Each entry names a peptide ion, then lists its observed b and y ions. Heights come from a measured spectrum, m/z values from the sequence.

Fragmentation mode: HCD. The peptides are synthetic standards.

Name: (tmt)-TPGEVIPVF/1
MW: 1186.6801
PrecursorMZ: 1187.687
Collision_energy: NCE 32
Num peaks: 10
331.218 29 b1+
362.207 6 y3+
475.292 2 y4+
485.292 3 b3+
614.335 53 b4+
713.403 100 b5+
826.487 87 b6+
857.477 4 y8+
923.540 4 b7+
1022.608 7 b8+

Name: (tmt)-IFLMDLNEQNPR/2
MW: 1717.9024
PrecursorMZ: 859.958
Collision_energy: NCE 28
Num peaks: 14
272.172 29 y2+
343.254 100 b1+
490.323 42 b2+
514.273 34 y4+
603.407 36 b3+
757.359 19 y6+
849.474 80 b5+
870.443 93 y7+
962.558 20 b6+
985.470 24 y8+
1116.510 26 y9+
1205.644 23 b8+
1229.594 19 y10+
1376.663 56 y11+

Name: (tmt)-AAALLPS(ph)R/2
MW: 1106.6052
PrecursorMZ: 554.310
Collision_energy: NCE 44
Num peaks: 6
175.119 25 y1+
301.207 20 b1+
372.244 26 b2+
443.282 91 b3+
556.366 100 b4+
669.450 26 b5+